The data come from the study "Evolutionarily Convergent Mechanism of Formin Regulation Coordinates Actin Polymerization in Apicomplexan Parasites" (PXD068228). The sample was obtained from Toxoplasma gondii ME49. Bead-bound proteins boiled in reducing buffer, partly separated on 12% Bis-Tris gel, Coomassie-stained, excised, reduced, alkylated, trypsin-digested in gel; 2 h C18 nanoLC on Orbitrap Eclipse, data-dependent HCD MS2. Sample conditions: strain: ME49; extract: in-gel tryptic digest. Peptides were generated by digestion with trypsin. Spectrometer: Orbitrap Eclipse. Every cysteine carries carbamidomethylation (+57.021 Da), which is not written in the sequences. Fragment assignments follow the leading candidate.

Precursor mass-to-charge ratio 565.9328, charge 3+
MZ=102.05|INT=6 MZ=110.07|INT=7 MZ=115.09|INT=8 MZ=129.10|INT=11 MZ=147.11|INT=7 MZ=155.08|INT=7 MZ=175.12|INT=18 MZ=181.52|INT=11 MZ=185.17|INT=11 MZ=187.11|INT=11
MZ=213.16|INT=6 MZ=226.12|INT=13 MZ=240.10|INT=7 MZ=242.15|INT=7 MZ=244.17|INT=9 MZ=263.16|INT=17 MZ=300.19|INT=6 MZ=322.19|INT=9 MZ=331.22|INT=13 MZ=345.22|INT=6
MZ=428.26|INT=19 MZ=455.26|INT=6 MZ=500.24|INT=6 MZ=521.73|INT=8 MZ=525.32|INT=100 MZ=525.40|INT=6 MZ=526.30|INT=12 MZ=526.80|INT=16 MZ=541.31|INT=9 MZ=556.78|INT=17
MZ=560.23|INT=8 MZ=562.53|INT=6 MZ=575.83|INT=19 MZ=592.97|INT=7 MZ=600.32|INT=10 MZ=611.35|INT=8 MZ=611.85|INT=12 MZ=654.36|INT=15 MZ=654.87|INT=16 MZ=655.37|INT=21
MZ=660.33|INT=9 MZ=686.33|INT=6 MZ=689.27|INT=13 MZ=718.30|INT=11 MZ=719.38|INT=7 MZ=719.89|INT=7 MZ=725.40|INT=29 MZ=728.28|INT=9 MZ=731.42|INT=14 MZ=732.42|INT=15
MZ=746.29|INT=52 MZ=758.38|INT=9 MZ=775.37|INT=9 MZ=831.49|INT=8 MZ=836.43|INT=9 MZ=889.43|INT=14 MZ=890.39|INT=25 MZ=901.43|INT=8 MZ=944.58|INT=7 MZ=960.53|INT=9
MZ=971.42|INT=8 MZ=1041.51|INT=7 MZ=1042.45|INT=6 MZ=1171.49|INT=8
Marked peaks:
* 102.05 = imm. E
* 175.12 = y1
* 263.16 = y5^2+
* 428.26 = y4
* 521.73 = b10^2+
* 525.32 = y5
* 560.23 = b5
* 654.36 = y6
* 689.27 = b6
* 718.30 = a7
* 725.40 = y7
* 728.28 = b7-H2O
* 746.29 = b7
* 836.43 = y8-NH3
* 1042.45 = b10
* 1171.49 = b11
Suggested sequence: GRDACEGPQAEPPVGR - confident
Modified residues: only the fixed ones | Elemental formula: C68H110N24O25S | Theoretical neutral mass: 1694.7795 Da | Matched intensity: 41% | Species: Toxoplasma gondii | Precursor neutral mass: 1694.777 Da